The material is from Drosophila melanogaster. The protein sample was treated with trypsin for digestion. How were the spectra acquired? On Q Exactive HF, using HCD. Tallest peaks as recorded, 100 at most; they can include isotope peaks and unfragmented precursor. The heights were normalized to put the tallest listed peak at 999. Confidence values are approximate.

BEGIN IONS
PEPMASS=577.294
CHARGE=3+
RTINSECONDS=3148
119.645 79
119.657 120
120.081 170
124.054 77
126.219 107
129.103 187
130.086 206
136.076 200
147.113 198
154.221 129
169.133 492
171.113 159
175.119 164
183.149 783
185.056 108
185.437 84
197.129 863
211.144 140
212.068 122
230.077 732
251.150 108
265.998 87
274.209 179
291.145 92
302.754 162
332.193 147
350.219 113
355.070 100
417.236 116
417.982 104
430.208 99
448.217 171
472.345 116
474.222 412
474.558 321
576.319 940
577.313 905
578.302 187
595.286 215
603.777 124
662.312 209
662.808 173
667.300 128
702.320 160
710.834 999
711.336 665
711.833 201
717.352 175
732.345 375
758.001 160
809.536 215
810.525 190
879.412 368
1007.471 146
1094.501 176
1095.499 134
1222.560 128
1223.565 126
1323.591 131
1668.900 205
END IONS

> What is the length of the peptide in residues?
Residues: 15.

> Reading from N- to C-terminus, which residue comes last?
Arginine, i.e. R.

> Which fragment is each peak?
120.081 is imm F, 169.133 is a2, 175.119 is y1, 183.149 is internal PI-CO, 197.129 is b2, 211.144 is internal PI, 430.208 is y4-H2O, 448.217 is y4, 595.286 is y5, 662.312 is y11^2+, 662.808 is y11^2+ iso1, 702.320 is y12-NH3^2+, 710.834 is y12^2+, 711.336 is y12^2+ iso1, 711.833 is y12^2+ iso2, 732.345 is y6, 879.412 is y7, 1007.471 is y8, 1094.501 is y9, 1095.499 is y9 iso1, 1222.560 is y10, 1223.565 is y10 iso1

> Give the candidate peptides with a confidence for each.
  VPIPTQSQFHFSGER - 0.99